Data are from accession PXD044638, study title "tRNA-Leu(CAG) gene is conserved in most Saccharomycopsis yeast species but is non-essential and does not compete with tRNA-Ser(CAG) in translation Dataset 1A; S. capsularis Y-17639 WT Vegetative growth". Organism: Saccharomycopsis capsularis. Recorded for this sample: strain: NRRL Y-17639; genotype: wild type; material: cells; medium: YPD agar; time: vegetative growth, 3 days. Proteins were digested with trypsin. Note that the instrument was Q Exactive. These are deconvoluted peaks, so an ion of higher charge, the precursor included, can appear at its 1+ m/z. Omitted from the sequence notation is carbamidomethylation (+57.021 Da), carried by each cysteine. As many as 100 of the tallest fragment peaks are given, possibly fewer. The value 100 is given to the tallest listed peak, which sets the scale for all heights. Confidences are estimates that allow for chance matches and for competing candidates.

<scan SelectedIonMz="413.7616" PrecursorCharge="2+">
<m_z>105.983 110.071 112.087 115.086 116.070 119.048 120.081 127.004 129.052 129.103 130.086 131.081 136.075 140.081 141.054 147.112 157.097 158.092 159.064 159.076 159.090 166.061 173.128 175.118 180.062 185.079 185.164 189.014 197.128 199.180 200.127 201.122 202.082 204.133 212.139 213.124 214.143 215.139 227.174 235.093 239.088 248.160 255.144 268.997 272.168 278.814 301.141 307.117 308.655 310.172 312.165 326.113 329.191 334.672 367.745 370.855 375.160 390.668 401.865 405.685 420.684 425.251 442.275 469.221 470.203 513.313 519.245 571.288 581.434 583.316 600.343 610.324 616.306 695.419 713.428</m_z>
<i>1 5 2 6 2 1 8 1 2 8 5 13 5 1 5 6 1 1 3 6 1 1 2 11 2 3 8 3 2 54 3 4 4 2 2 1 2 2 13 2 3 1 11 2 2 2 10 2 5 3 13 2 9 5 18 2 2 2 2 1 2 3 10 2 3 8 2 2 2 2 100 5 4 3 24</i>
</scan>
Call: ILSALGPR
Estimated confidence: confident
PTMs: none; Formula: C37H67N11O10; Calculated monoisotopic mass: 825.5072 Da; Intensity explained: 62%; Cleavages seen: 7 of 7; Neutral mass: 825.509 Da; Residues the ladder does not order: none
Fragment annotation: 112.087 Imm-R-NH3 | 131.081 int SA-CO | 158.092 y1-NH3+ | 159.076 int SA | 173.128 int LS-CO | 175.118 y1+ | 199.180 a2+ | 201.122 int LS | 227.174 b2+ | 255.144 y2-NH3+ | 272.168 y2+ | 312.165 y3-NH3+ | 329.191 y3+ | 425.251 y4-NH3+ | 442.275 y4+ | 513.313 y5+ | 583.316 y6-NH3+ | 600.343 y6+ | 695.419 y7-H2O+ | 713.428 y7+